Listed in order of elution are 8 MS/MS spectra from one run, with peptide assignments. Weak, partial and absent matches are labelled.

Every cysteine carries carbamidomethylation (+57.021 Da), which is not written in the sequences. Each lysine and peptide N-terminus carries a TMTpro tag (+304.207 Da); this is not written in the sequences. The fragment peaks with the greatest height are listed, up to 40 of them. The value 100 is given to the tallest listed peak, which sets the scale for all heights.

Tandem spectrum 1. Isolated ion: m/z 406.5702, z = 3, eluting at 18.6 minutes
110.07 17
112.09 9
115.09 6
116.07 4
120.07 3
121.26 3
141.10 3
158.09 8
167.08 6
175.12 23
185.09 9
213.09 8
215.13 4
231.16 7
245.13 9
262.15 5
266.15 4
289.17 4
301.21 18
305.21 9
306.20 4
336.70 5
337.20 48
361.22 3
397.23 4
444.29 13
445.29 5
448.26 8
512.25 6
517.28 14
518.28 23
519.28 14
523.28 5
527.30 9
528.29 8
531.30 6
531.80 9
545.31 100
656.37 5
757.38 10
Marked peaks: y1+ 175.12 | y2+ 262.15 | y3+ 361.22 | y4+ 448.26 | y5+ 545.31 | y7+ 757.38 | b1++ 231.16 | b3++ 337.20 | y1-NH3+ 158.09 | y2-NH3+ 245.13 | y5-H2O+ 527.30 | y5-NH3+ 528.29 | b3-NH3+ 656.37 | PS-H2O internal 167.08 | PS internal 185.09 | PD internal 213.09 | R-NH3 immonium 112.09 | tag ion 305.21
Top candidate: RPDPSVSR 95%
Theoretical neutral mass: 1216.6849 Da
Taxon: Mus musculus

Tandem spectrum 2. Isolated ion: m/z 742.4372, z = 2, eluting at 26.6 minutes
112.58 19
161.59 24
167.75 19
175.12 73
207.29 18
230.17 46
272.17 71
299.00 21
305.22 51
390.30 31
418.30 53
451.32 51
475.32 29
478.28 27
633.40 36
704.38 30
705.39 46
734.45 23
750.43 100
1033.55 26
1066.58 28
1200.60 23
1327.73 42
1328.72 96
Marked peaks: y1+ 451.32 | y4+ 750.43 | y8+ 1066.58 | b1+ 418.30 | b2+ 475.32 | b8+ 1033.55 | a1+ 390.30 | tag ion 305.22
Top candidate: LGASTPSDK 85%; alternatively something else 15%
Theoretical neutral mass: 1482.8539 Da
Taxon: Mus musculus

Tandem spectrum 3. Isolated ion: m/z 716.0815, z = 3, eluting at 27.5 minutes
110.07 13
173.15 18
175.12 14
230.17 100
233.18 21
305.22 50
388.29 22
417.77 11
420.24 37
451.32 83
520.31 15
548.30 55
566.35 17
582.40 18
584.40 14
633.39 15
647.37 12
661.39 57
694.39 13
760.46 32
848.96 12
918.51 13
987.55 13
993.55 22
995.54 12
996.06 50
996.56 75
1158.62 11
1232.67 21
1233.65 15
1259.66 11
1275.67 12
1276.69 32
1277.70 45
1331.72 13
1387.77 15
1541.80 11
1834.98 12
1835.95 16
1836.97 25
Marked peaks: y1+ 451.32 | y2+ 566.35 | H immonium 110.07 | tag ion 305.22
Top candidate: NIQIIEWEHLDK 25%; alternatively NIYSEELRETKR 25%; alternatively something else 50%

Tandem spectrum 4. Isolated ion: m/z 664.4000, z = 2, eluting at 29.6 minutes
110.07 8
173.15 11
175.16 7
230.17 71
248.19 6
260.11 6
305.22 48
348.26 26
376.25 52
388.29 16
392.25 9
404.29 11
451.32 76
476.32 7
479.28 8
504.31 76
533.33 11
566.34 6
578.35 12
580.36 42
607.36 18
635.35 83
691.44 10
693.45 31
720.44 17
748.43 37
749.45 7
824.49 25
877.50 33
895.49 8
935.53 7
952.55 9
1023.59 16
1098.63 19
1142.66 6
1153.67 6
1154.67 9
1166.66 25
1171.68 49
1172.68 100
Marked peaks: -
Top candidate: unknown

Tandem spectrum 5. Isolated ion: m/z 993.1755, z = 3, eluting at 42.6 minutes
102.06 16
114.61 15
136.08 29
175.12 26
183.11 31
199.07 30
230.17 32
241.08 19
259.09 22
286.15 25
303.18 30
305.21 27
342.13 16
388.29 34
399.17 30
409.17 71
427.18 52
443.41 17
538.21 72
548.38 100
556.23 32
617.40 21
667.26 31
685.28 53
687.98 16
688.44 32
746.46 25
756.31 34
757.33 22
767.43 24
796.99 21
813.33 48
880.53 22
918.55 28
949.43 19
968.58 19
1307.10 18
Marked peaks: -
Top candidate: no confident match

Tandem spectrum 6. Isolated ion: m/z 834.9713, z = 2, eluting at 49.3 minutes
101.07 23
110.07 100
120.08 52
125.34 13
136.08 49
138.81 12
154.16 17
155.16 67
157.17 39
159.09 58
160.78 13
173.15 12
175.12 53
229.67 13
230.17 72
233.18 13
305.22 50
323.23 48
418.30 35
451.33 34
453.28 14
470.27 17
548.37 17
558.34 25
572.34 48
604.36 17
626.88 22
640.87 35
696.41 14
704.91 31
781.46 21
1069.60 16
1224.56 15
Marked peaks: -
Top candidate: none found

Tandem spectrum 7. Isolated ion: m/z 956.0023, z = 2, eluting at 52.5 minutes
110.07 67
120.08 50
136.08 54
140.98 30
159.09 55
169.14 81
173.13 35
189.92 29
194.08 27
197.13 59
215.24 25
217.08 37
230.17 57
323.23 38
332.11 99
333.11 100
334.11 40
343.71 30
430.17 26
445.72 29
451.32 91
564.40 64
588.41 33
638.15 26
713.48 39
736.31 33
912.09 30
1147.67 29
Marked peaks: -
Top candidate: no peptide assigned

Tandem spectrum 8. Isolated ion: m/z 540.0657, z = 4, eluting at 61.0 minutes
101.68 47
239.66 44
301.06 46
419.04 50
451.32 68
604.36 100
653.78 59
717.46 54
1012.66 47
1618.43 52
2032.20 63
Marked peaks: -
Top candidate: unidentified

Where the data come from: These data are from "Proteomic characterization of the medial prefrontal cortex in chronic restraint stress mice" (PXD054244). The sample under study is from Mus musculus. Recorded for this sample: material: medial prefrontal cortex. Enzyme: trypsin. The instrument was Orbitrap Fusion Lumos.